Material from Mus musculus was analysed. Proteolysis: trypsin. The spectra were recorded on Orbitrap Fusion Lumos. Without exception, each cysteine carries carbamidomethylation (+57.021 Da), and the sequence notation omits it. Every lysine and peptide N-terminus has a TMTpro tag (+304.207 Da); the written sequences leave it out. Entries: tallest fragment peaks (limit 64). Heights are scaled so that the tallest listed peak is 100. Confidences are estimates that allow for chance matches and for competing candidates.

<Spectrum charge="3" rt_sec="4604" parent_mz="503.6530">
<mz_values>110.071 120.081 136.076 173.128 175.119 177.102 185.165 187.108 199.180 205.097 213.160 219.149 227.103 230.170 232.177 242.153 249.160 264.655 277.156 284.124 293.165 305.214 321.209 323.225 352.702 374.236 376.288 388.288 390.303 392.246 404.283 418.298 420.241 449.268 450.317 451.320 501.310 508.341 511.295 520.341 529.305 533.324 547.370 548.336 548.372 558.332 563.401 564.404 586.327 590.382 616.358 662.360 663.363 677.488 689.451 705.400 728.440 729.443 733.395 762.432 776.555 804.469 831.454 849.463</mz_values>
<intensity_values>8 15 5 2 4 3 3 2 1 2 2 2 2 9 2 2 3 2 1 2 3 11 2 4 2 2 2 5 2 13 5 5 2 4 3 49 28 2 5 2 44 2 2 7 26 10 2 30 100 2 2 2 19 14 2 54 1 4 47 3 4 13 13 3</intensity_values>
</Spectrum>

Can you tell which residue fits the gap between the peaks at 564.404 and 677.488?
The interval measures 113.084 and matches leucine or isoleucine (L/I), residue mass 113.084.

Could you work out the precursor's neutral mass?
1507.937 Da, calculated as (m/z − 1.00728) × 3.

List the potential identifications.
SHGFVILK
Estimated probability: 99%

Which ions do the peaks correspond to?
mz,ion
110.07,immonium H
120.08,immonium F
177.10,internal GF-CO
185.17,internal VI-CO
205.10,internal GF
213.16,internal VI
305.21,cleaved tag
392.25,b1
451.32,y1
501.31,a2
511.30,b2-H2O
529.31,b2
558.33,a3
564.40,y2
586.33,b3
677.49,y3
705.40,a4
733.40,b4
776.56,y4
Apparently also in the isolation window: SGVDVSLPK/3 at m/z 503.98, with b2 449.27, b3 548.34, y2 548.37, b4 663.36, b5 762.43, b6 849.46